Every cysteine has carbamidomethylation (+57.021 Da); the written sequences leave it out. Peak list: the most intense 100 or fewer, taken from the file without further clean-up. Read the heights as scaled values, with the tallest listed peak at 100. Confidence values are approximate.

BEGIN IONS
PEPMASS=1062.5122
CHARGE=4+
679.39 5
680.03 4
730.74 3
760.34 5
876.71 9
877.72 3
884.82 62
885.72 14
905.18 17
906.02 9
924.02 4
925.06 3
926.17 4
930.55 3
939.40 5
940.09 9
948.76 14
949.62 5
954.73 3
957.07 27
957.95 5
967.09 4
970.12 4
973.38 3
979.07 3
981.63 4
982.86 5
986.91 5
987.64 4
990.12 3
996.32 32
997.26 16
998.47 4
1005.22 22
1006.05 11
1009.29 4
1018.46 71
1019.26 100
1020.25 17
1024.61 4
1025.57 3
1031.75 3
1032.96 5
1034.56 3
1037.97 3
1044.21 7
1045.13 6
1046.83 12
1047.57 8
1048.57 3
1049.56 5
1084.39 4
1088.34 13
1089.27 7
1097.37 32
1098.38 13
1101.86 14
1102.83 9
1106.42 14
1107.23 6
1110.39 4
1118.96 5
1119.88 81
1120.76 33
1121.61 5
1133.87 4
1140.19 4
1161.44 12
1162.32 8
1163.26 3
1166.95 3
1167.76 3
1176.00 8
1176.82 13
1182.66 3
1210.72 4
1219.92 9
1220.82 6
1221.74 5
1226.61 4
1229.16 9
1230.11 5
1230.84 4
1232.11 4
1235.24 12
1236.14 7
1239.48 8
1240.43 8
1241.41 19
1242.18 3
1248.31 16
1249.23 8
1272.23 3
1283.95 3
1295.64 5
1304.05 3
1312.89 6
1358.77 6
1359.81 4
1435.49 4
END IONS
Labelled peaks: 760.34 (y6), 996.32 (y8 +HV), 1182.66 (y9 +W), 1295.64 (y10 +L), 1018.46 (y17²⁺), 1119.88 (y19²⁺ +TT), 1176.00 (y20²⁺ +L), 1219.92 (y21²⁺ +S), 1248.31 (y22²⁺ +G), 981.63 (b9), 1358.77 (b12 +DYV), 876.71 (b15²⁺ +TYE), 905.18 (b16²⁺ +G), 948.76 (b17²⁺ +S), 1005.22 (b18²⁺ +L), 1106.42 (b20²⁺ +TT), 997.26 (y8 iso1), 1359.81 (b12 iso1)
Sequence: LGELLPSDRDYVTYEGSLTTPPCSEGLLWHVMTQPQR isolated at M+1
Conf.: 0.85
Mods: only the fixed ones; Theoretical neutral mass: 4245.0511 Da; Bonds covered: 11 of 36; Order not fixed by the main ion series: L1-R9, D10-V12, T13-E15, P21-L27, H30-V31, M32-R37

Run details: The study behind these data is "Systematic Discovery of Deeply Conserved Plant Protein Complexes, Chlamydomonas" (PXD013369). Taxon: Chlamydomonas reinhardtii. Sample conditions: run type: fraction series; strain: UTEX 2337 (cell wall-less); material: whole cells; extract: nuclear extract (CelLytic PN kit); method: size exclusion fractionation (BioSep-SEC-s4000), Orbitrap Fusion; fraction: 34. The protease used was trypsin. MS2 resolution: low (0.5 m/z tolerance).